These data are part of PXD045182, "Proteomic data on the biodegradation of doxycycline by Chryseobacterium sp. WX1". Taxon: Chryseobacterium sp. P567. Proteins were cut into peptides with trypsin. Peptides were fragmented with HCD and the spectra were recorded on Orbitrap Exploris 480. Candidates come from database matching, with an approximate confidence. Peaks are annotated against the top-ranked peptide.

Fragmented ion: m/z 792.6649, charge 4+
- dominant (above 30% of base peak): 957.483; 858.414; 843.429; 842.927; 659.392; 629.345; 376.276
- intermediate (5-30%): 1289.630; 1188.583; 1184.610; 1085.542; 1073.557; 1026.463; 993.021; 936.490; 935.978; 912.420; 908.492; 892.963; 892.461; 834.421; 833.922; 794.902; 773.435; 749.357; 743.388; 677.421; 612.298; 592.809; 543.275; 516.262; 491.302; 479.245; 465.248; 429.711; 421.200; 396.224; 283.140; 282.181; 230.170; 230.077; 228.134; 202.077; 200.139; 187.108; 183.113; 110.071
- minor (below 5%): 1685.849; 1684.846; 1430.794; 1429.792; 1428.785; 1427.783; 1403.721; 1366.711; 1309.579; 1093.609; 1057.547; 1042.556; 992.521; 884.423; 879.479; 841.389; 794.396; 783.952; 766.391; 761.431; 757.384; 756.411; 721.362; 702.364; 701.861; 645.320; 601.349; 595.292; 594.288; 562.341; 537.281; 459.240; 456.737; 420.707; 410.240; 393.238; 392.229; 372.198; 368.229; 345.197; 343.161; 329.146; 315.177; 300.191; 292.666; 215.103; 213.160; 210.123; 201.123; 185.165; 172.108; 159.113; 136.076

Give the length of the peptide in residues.
25 residues.

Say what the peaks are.
376.28  y1
491.30  y2
562.34  y3
659.39  y4
773.44  y5
936.49  y6
1073.56  y7
537.28  y7²⁺
1188.58  y8
1289.63  y9
645.32  y9²⁺
701.86  y10²⁺
794.40  y12²⁺
1684.85  y13
842.93  y13²⁺
892.46  y14²⁺
935.98  y15²⁺
992.52  y16²⁺
345.20  b1
459.24  b2
516.26  b3
629.35  b4
743.39  b5
858.41  b6
957.48  b7
1085.54  b8
1184.61  b9
756.41  y5-NH3
757.38  y11-NH3²⁺
833.92  y13-H2O²⁺
834.42  y13-NH3²⁺
1403.72  y24-NH3²⁺
841.39  b6-NH3
1366.71  b11-H2O
601.35  a4
1057.55  a8
159.11  internal SV-CO
183.11  internal IS-H2O
185.17  internal VI-CO
187.11  internal SV
200.14  internal IN-CO
201.12  internal IS
213.16  internal VI
215.10  internal DV
228.13  internal IN
230.08  internal ND
282.18  internal VIS-H2O
283.14  internal PGQ
300.19  internal VIS
329.15  internal NDV
343.16  internal IND
396.22  internal PGQL
612.30  internal PGQLTD
110.07  imm. H
136.08  imm. Y
230.17  whole tag
702.36  y10²⁺+i
794.90  y12²⁺+i
843.43  y13²⁺+i
892.96  y14²⁺+i
1685.85  y13+i

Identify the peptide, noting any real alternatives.
#1 (tmt)-DNGINDVQVISVPGQLTDHYNPADK(tmt) | 0.99

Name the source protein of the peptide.
Zinc metallopeptidase (EG352_19040, A0AAD0YY81, Chryseobacterium indologenes), residues 50 to 74 (not unique: other genes encoding it, 1).